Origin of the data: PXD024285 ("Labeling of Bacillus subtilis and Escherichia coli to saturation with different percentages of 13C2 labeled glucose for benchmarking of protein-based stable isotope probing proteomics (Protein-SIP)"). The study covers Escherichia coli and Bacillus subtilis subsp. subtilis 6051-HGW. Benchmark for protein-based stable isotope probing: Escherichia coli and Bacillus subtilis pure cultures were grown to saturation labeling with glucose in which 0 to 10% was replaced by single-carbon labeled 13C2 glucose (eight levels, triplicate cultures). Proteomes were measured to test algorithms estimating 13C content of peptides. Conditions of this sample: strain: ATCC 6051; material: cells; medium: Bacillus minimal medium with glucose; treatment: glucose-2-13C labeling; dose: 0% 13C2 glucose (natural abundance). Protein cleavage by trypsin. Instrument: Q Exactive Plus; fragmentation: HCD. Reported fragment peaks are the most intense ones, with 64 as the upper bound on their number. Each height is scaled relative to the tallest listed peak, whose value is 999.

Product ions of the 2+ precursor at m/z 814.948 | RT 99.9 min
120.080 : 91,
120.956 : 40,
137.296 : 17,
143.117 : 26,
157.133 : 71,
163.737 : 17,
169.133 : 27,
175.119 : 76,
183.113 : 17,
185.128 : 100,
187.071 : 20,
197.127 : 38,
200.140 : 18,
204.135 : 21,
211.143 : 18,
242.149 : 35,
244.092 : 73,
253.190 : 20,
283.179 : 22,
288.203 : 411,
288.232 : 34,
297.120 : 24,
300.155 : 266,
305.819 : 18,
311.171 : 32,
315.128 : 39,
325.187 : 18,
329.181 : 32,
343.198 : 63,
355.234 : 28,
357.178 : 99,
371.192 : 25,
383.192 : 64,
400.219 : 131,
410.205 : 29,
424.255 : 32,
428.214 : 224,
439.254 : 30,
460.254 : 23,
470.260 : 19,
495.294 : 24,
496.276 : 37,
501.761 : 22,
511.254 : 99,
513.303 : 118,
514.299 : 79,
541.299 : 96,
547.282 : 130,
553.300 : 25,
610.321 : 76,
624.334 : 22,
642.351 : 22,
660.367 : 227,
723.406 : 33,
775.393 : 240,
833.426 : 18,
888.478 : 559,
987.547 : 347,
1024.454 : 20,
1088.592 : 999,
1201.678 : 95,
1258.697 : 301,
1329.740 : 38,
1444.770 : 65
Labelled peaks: 175.119 is y1 +R, 288.203 is y2 +L, 460.254 is y4 +GD, 547.282 is y5 +S, 660.367 is y6 +L, 775.393 is y7 +D, 888.478 is y8 +I, 987.547 is y9 +V, 1088.592 is y10 +T, 1201.678 is y11 +I, 1258.697 is y12 +G, 1329.740 is y13 +A, 1444.770 is y14 +D, 185.128 is b2 +LA, 300.155 is b3 +D, 371.192 is b4 +A, 428.214 is b5 +G, 541.299 is b6 +I, 642.351 is b7 +T, 410.205 is b5-H2O, 624.334 is b7-H2O, 723.406 is b8-H2O, 157.133 is a2, 343.198 is a4, 400.219 is a5, 513.303 is a6, 187.071 is int(AD), 242.149 is int(AGI), 244.092 is int(DAG), 315.128 is int(ADAG), 357.178 is int(DAGI)
Peptide: LADAGITVIDLSGDLR
P(correct): 99%
Other candidates: none
Modifications: none
Formula: C70H121N19O25
Intensity explained: 82%
Bonds covered: 13 of 15
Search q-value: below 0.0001
Species: Bacillus subtilis
Neutral mass: 1627.881 Da
Residues whose order the peaks leave open: L1-A2, G13-D14